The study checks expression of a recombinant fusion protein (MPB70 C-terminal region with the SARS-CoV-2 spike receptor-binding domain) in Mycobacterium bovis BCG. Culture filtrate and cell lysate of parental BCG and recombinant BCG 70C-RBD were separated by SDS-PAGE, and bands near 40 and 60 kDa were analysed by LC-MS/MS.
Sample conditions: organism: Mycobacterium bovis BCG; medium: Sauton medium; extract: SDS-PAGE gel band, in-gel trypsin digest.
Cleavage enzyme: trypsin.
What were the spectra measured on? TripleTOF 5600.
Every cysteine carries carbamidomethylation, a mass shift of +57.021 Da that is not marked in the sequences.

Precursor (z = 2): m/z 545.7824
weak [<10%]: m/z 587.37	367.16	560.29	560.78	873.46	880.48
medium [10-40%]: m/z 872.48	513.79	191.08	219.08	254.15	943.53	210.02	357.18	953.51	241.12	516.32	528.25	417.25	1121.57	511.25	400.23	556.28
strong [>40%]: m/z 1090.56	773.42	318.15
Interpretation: M(+15.99)AVDAAVQAAK (0.99)
Molecular formula: C45H79N13O16S
Precursor error: +1.3 ppm
Intensity explained: 62%
Cleavages seen: 5 of 10
Precursor neutral mass: 1089.550 Da
Order not fixed by the main ion series: D4-A6, Q8-K11
Ion assignments: 417.25 = y4 | 516.32 = y5 +V | 773.42 = y8 +DAA | 943.53 = y10 +AV | 219.08 = b2 +M(+15.99)A | 318.15 = b3 +V | 400.23 = y4-17 | 254.15 = b3-64 | 511.25 = b6-64 | 191.08 = a2 | 1090.56 = precursor